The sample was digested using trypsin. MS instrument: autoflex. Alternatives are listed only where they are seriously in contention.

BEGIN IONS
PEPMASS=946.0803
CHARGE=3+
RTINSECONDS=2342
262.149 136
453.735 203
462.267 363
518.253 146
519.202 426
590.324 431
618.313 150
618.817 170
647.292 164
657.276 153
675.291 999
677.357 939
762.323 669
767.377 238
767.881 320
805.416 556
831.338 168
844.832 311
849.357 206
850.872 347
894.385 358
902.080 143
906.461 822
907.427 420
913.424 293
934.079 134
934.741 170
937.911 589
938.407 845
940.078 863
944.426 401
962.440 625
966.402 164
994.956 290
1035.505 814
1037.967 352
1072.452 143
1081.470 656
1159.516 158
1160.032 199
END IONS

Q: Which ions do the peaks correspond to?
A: 262.149 (y2 +SR), 462.267 (y4 +SL), 590.324 (y5 +Q), 677.357 (y6 +S), 805.416 (y7 +Q), 906.461 (y8 +T), 453.735 (y8²⁺), 1035.505 (y9 +E), 518.253 (y9²⁺), 618.313 (y11²⁺ +SL), 767.377 (y14²⁺ +PSN), 850.872 (y15²⁺ +S(ph)), 894.385 (y16²⁺ +S), 937.911 (y17²⁺ +S), 1037.967 (y19²⁺ +SL), 1081.470 (y20²⁺ +S), 1159.516 (y22²⁺ +GV), 519.202 (b5), 675.291 (b7 +GV), 762.323 (b8 +S), 849.357 (b9 +S), 962.440 (b10 +L), 657.276 (b7-H2O), 831.338 (b9-H2O), 944.426 (b10-H2O), 913.424 (parent-H3PO4³⁺), 940.078 (parent-H2O³⁺), 618.817 (y11²⁺ 13C), 767.881 (y14²⁺ 13C), 938.407 (y17²⁺ 13C)

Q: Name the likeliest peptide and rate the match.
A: SQSSEGVSSLSSS(ph)PSNSLETQSQSLSR
Probability: 90%
Other possibilities: n/a

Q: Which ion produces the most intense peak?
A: For m/z 675.291, the assignment is b7: the first 7 residues (SQSSEGV), charge 1+.